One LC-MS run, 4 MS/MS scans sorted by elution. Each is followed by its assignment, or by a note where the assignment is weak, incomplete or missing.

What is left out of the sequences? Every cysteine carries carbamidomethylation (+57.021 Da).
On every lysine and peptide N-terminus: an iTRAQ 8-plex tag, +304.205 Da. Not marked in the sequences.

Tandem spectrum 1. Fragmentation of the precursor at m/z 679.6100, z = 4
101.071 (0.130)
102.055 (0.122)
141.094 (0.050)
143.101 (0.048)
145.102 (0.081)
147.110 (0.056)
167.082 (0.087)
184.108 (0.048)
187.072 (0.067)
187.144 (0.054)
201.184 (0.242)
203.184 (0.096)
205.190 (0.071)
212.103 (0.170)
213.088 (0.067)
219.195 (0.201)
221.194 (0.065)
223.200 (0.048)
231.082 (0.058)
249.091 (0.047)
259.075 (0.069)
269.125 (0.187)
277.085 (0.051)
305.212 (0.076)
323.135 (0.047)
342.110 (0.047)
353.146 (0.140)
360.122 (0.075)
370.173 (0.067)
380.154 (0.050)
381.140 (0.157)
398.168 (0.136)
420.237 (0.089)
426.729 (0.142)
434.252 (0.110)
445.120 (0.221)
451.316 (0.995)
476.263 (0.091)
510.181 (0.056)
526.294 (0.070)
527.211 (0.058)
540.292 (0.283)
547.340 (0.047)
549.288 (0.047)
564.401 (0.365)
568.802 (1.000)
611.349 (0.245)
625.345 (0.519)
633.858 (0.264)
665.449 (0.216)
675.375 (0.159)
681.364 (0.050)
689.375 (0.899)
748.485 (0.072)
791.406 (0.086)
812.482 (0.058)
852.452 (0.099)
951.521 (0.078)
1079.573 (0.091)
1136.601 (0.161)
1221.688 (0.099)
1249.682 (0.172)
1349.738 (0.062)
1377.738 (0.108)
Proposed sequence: DRFEVQGLQPNGEEM[Oxidation]TLK - 90%; else DRFEVQGLQP[Oxidation]NGEEMTLK - 5%
The doubt is over which residue is modified.
Precursor error: -1.8 ppm
Matched peaks, taking the likeliest candidate: [(101.07, "immonium Q"), (102.06, "immonium E"), (184.11, "PN-CO internal"), (187.07, "GE internal"), (212.10, "PN internal"), (231.08, "M[Oxidation]T-H2O internal"), (249.09, "M[Oxidation]T internal"), (259.08, "EM[Oxidation]-H2O internal"), (269.13, "PNG internal"), (277.09, "EM[Oxidation] internal"), (305.21, "whole tag"), (398.17, "PNGE internal"), (420.24, "b1+"), (426.73, "b4++"), (451.32, "y1+"), (476.26, "b5++"), (527.21, "PNGEE internal"), (540.29, "b6++"), (564.40, "y2+"), (568.80, "b7++"), (625.35, "b8++"), (665.45, "y3+"), (689.38, "b9++"), (748.49, "y4-CH4SO+"), (812.48, "y4+"), (852.45, "b4+"), (951.52, "b5+"), (1079.57, "b6+"), (1136.60, "b7+"), (1221.69, "a8+"), (1249.68, "b8+"), (1349.74, "a9+"), (1377.74, "b9+")]

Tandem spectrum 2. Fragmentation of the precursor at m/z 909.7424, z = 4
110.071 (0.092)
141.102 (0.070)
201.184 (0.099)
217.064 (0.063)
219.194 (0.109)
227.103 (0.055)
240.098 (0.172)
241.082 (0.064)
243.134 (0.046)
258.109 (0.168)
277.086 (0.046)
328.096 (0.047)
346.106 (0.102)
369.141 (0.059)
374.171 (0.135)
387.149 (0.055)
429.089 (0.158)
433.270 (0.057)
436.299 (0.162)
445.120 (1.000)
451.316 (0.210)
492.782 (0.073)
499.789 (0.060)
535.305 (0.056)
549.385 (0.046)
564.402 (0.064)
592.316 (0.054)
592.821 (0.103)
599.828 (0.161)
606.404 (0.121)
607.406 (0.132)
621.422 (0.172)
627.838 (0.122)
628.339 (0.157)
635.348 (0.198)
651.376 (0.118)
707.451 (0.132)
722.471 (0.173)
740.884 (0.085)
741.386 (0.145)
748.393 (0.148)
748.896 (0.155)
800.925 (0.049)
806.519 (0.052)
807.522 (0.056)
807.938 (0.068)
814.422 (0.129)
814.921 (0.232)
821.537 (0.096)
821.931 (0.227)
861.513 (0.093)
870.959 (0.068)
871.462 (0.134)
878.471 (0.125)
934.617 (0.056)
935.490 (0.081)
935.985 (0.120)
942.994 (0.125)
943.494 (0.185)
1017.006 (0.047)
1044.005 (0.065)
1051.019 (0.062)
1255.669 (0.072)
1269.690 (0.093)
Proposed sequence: QFAPIHAEAPEFIEMSVEQEILVTGIK with an M+1 precursor - 70%; else QFAPIHAEAPEFIEMSVEQ[Deamidated]EILVTGIK - 25%
The 1 Da shift has two readings: isotope or deamidation.
Matched peaks, taking the likeliest candidate: [(110.07, "immonium H"), (369.14, "EQE-H2O internal"), (374.17, "PEF internal"), (387.15, "EQE internal"), (433.27, "b1+"), (451.32, "y1+"), (499.79, "b6++"), (535.31, "b7++"), (564.40, "y2+"), (599.83, "b8++"), (621.42, "y3+"), (635.35, "b9++"), (651.38, "b3+"), (722.47, "y4+"), (748.39, "b11++"), (748.90, "b11++ M+1"), (821.54, "y5+"), (821.93, "b12++"), (861.51, "b5+"), (878.47, "b13++"), (934.62, "y6+"), (942.99, "b14++"), (943.49, "b14++ M+1"), (1269.69, "b9+")]

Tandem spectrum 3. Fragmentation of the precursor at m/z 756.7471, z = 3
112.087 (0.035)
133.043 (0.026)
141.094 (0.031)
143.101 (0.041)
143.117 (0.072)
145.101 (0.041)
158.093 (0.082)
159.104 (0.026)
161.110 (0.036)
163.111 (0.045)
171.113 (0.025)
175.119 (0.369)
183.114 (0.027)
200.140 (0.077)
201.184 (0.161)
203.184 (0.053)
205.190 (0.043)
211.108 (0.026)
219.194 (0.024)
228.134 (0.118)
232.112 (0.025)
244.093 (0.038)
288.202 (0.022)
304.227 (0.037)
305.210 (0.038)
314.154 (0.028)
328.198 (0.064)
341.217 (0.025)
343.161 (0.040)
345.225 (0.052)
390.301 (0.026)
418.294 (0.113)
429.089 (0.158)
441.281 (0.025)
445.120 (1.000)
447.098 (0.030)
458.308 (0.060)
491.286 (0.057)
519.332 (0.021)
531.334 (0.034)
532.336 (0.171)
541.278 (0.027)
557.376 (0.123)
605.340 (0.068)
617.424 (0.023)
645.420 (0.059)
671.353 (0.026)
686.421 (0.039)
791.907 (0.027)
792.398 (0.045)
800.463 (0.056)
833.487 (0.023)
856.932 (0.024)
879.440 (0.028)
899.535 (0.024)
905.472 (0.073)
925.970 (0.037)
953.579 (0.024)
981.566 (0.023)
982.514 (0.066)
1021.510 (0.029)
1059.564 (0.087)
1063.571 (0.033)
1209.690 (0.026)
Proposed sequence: LNIISNLDCVNEVIGIR and a sodium ion in place of a proton (+21.982 Da), position not fixed by the fragments - 90%
Matched peaks: [(112.09, "immonium R-NH3"), (133.04, "immonium C(cam)"), (158.09, "y1-NH3+"), (175.12, "y1+"), (288.20, "y2+"), (305.21, "whole tag"), (328.20, "y3-NH3+"), (341.22, "NII internal"), (343.16, "VNE internal"), (345.23, "y3+"), (390.30, "a1+"), (418.29, "b1+"), (441.28, "y4-NH3+"), (458.31, "y4+"), (532.34, "b2+"), (557.38, "y5+"), (617.42, "a3+"), (645.42, "b3+"), (686.42, "y6+"), (800.46, "y7+"), (899.54, "y8+"), (925.97, "y16++"), (1059.56, "y9+"), (1209.69, "b8+")]

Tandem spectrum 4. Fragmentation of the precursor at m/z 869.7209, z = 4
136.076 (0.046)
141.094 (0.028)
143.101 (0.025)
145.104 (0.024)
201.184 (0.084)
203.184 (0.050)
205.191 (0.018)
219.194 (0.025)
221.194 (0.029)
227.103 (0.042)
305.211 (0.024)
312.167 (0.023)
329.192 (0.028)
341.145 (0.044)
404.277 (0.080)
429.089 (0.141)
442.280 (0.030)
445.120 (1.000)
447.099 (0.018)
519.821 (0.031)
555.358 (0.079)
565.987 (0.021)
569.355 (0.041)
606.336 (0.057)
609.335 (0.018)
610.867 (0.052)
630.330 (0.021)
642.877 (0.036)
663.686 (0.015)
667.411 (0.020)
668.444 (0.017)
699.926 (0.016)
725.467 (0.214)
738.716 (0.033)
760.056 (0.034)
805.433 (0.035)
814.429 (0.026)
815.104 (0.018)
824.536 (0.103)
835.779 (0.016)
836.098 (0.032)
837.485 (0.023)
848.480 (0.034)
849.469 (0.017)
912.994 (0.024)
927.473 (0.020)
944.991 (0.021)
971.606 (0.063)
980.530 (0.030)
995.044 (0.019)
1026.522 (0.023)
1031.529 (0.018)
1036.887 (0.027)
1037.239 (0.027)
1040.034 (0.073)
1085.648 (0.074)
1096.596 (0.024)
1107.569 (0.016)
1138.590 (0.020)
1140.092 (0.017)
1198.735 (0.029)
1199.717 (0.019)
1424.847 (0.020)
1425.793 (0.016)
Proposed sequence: VSDKVM[Oxidation]IPQDEYPEINFVGLLIGPR with a sodium ion in place of a proton (+21.982 Da) (unlocalised) - 90%
Matched peaks: [(136.08, "immonium Y"), (305.21, "whole tag"), (312.17, "y3-NH3+"), (329.19, "y3+"), (404.28, "b1+"), (442.28, "y4+"), (519.82, "b4++"), (555.36, "y5+"), (569.36, "b5++"), (606.34, "b3+"), (642.88, "b6++"), (668.44, "y6+"), (725.47, "y7+"), (824.54, "y8+"), (927.47, "y16++"), (944.99, "b11++"), (971.61, "y9+"), (1026.52, "b12++"), (1031.53, "y18-NH3++"), (1040.03, "y18++"), (1085.65, "y10+"), (1096.60, "y19++"), (1198.74, "y11+"), (1424.85, "y13+")]

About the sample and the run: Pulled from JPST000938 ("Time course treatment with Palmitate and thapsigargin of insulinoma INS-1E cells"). Species sampled: Rattus rattus. Rat INS-1E insulinoma cells were treated with palmitate or thapsigargin over a time course (0, 4, 16, 24 h) in biological duplicate, each set labelled with iTRAQ 8-plex. The study maps the beta-cell proteome response to lipotoxicity and ER stress. Experimental condition: material: INS-1E insulinoma cells; strain: INS-1E. The enzyme used for digestion was trypsin. Data were collected with HCD fragmentation on LTQ Orbitrap Velos.